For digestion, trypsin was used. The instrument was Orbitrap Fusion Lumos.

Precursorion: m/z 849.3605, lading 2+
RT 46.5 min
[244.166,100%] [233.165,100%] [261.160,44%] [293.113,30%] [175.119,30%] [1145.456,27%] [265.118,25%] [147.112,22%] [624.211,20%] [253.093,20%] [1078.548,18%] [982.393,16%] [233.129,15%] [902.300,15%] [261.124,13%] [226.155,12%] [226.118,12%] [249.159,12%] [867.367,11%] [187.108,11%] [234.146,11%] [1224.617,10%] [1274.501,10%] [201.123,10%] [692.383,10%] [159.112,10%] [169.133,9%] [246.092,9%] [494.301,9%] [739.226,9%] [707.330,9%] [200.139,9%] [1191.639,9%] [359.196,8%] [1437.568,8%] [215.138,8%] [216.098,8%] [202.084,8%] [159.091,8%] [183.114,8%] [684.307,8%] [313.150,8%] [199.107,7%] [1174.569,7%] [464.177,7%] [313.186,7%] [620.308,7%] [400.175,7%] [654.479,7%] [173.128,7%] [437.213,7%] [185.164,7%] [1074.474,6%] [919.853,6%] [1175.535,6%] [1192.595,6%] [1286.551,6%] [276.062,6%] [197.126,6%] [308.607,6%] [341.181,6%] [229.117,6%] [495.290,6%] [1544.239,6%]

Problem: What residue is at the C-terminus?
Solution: K (lysine).

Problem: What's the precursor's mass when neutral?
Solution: That works out to 1696.706 Da: (m/z − 1.00728) × 2.

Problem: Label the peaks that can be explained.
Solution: 147.112: y1, 244.166: y2, 359.196: y3, 620.308: y5, 707.330: y6, 867.367: y7, 982.393: y8, 1145.456: y9, 1274.501: y10, 1437.568: y11, 261.160: b2, 226.155: y2-H2O, 341.181: y3-H2O, 233.165: a2, 202.084: int. SN, 265.118: int. YE-CO, 293.113: int. YE, 464.177: int. SNFD

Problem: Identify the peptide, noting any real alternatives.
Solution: FIYEYDC[Carbamidomethyl]SNFDPK, 99%